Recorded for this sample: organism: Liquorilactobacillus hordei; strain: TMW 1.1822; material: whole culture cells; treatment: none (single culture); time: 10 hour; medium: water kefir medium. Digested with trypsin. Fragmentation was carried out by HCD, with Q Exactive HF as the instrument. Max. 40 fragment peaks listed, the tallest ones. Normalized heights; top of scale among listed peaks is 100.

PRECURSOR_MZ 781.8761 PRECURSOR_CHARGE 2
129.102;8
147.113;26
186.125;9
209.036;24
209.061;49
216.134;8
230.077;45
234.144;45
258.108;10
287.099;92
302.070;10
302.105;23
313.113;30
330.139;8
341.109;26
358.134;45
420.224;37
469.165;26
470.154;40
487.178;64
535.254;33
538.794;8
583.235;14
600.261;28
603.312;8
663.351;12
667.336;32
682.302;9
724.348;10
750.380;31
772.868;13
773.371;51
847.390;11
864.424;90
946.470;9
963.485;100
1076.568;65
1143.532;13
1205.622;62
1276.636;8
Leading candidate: DNGAEIVNSKDWSK (confidence 99%)
Modified residues: none
Molecular formula: C66H103N19O25
Calculated monoisotopic mass: 1561.7372 Da
Error: +0.3 ppm
Bonds covered: 13 of 13
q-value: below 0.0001
Protein: Small ribosomal subunit protein bS6 (rpsF, A0A3Q8C882)
Neutral mass: 1561.738 Da
What each peak is: 147.11 = y1, 234.14 = y2, 420.22 = y3, 535.25 = y4, 663.35 = y5, 750.38 = y6, 864.42 = y7, 963.49 = y8, 1076.57 = y9, 538.79 = y9++, 1205.62 = y10, 603.31 = y10++, 1276.64 = y11, 667.34 = y12++, 724.35 = y13++, 230.08 = b2, 287.10 = b3, 358.13 = b4, 487.18 = b5, 600.26 = b6, 1143.53 = b11, 129.10 = y1-H2O, 216.13 = y2-H2O, 847.39 = y7-NH3, 946.47 = y8-NH3, 341.11 = b4-NH3, 469.17 = b5-H2O, 470.15 = b5-NH3, 583.24 = b6-NH3, 682.30 = b7-NH3, 330.14 = a4, 772.87 = prec-H2O++, 773.37 = prec-NH3++, 258.11 = internal GAE